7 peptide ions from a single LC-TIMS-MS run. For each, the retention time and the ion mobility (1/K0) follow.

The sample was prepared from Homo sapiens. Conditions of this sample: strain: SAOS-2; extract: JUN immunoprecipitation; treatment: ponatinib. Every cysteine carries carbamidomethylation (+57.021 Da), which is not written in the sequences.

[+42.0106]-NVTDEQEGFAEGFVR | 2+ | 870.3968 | 62.5 min | 0.989
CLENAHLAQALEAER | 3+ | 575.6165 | 39.4 min | 0.815
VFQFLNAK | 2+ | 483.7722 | 47.3 min | 0.786
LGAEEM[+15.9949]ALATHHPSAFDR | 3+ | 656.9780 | 30.0 min | 0.855
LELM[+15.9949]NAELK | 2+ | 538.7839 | 32.9 min | 0.851
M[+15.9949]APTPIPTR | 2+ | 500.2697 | 20.8 min | 0.782
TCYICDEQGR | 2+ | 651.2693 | 18.8 min | 0.873